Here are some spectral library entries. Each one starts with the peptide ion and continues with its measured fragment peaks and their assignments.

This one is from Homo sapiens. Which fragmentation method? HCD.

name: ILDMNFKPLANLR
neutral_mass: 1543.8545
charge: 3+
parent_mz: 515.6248
mz: [129.102, 133.085, 147.065, 171.076, 175.119, 177.112, 199.180, 207.024, 213.993, 219.080, 227.174, 239.161, 246.091, 247.074, 276.170, 295.012, 305.993, 350.981, 361.117, 370.996, 385.719, 389.008, 406.758, 454.979, 464.955, 473.281, 536.818, 602.336, 659.848, 683.418, 716.391, 750.307, 811.509, 958.593, 989.532, 1072.620, 1278.530, 1307.073, 1443.124, 1528.847]
i: [1697, 1589, 332, 393, 488, 354, 3848, 322, 361, 328, 453, 2216, 533, 620, 482, 1525, 359, 651, 1527, 660, 404, 823, 394, 391, 2688, 439, 654, 1329, 3318, 10000, 2893, 387, 1532, 473, 401, 793, 432, 467, 497, 446]
annotation: [null, null, null, null, "y1", null, "a2", null, null, "int(DM-CO)", "b2", null, "int(MN)", "int(DM)", "int(FK)", null, null, null, "int(DMN)", null, null, null, null, null, null, "y4", "y9²⁺", "y10²⁺", "y11²⁺", "y6", "y12²⁺", null, "y7", "y8", null, "y9", null, null, null, null]
Chance of being right: 0.99

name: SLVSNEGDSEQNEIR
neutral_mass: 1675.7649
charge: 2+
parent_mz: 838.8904
mz: [129.102, 147.113, 173.129, 175.119, 187.108, 201.123, 202.082, 216.098, 244.093, 244.166, 255.170, 258.109, 282.145, 284.124, 288.203, 294.181, 300.192, 314.099, 315.130, 331.125, 402.163, 417.246, 438.234, 525.265, 531.288, 659.347, 774.386, 788.389, 821.375, 875.421, 990.448, 1013.504, 1047.470, 1176.514, 1273.533, 1290.555, 1359.577, 1360.568, 1377.587, 1476.660]
i: [1005, 911, 10000, 3384, 1351, 9502, 1501, 717, 1620, 2277, 814, 1011, 1215, 1151, 2654, 1088, 1962, 690, 1228, 956, 1000, 839, 1030, 1116, 1642, 2284, 2170, 1223, 1173, 5664, 1539, 1106, 7949, 2930, 768, 3083, 928, 1595, 7852, 1103]
annotation: [null, null, "a2", "y1", "int(VS)", "b2", "int(SN)", "int(NE-CO)", "int(NE)", null, null, "int(EQ)", null, null, "y2", null, "b3", null, null, "int(SNE)", null, "y3", null, null, "y4", "y5", null, "y6", null, "y7", "y8", null, "y9", "y10", "y11-NH3", "y11", "y12-H2O", "y12-NH3", "y12", "y13"]
Chance of being right: 0.99

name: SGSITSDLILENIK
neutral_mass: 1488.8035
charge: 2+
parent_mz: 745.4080
mz: [120.080, 129.102, 130.086, 136.075, 145.061, 147.113, 155.117, 171.112, 173.128, 190.052, 201.123, 211.143, 214.082, 215.139, 232.092, 260.196, 294.181, 299.171, 304.113, 316.113, 316.149, 317.181, 327.165, 357.177, 374.239, 389.204, 417.197, 429.233, 446.225, 503.281, 530.280, 616.366, 715.332, 729.449, 842.533, 875.459, 957.561, 988.539, 1044.591, 1145.638]
i: [2729, 4998, 2183, 9561, 1909, 4919, 1660, 2598, 3445, 1646, 1909, 1718, 4587, 1761, 8276, 1770, 2510, 3518, 2006, 2142, 1970, 1678, 2617, 2688, 5396, 1632, 2632, 2123, 2039, 5254, 2474, 6416, 1693, 3960, 2341, 1720, 2751, 2502, 7319, 10000]
annotation: [null, "y1-H2O", "y1-NH3", null, "b2", "y1", null, null, "int(SI-CO)", null, "int(SI)", null, "b3-H2O", "int(IT)", "b3", "y2", null, null, "int(TSD)", null, "int(SDL)", null, "b4-H2O", "int(LEN)", "y3", "int(SITS)", "int(ITSD)", "int(SDLI)", "b5", "y4", null, "y5", null, "y6", "y7", null, "y8", null, "y9", "y10"]
Chance of being right: 0.99

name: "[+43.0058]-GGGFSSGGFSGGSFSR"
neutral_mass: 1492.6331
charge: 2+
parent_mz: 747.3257
mz: [110.072, 116.071, 120.081, 129.103, 147.076, 158.056, 172.073, 175.119, 177.103, 215.077, 215.140, 217.117, 224.104, 229.157, 230.114, 244.129, 262.151, 274.121, 291.145, 314.171, 334.151, 344.181, 361.151, 362.146, 406.177, 409.221, 431.169, 449.178, 553.275, 610.295, 650.244, 697.327, 697.637, 844.393, 901.418, 958.437, 1045.470, 1096.479, 1114.485, 1132.501]
i: [341, 986, 4192, 396, 325, 2423, 375, 996, 477, 10000, 428, 309, 376, 412, 1072, 1700, 326, 314, 400, 305, 2322, 523, 361, 3628, 348, 430, 912, 1062, 1192, 2673, 311, 4697, 320, 1755, 2905, 5781, 4429, 406, 464, 4075]
annotation: [null, null, "imm. F", null, null, "b2", null, "y1", null, "b3", null, null, null, null, null, null, "y2", null, null, null, "a4", null, null, "b4", null, "y3", "b5-H2O", "b5", "y5", "y6", null, "y7", null, "y8", "y9", "y10", "y11", null, "y12-H2O", "y12"]
Chance of being right: 0.99